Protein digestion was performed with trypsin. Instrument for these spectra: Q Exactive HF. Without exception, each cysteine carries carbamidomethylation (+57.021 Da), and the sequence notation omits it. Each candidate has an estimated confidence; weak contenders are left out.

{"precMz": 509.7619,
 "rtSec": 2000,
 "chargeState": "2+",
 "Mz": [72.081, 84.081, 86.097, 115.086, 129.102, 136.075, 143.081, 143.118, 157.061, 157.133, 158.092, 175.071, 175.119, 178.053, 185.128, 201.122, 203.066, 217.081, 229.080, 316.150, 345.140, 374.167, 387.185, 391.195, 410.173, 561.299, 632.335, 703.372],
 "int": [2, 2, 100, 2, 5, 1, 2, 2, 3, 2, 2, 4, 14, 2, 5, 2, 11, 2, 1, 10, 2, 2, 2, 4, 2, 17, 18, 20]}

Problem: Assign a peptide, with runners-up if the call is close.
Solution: SDIAAGISER 99%

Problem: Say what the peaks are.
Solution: 86.097 imm. L/I, 115.086 int. AA-CO, 143.081 int. AA, 157.133 int. IA-CO, 158.092 y1-NH3+, 175.071 a2+, 175.119 y1+, 185.128 int. IA, 201.122 int. IS, 203.066 b2+, 217.081 int. SE, 316.150 b3+, 374.167 y3-NH3+, 387.185 b4+, 391.195 y3+, 561.299 y5+, 632.335 y6+, 703.372 y7+

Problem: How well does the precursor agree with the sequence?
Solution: The mass error is +0.2 ppm, as the calculated m/z is 509.7618.

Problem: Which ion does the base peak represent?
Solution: Peak at m/z 86.097, assigned imm. L/I: the immonium ion of leucine or isoleucine.

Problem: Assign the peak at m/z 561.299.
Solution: The ion y5+ gives the peak at m/z 561.299; it corresponds to the last 5 residues (GISER), charge 1+.

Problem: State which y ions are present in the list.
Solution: y1, y3, y5, y6 and y7.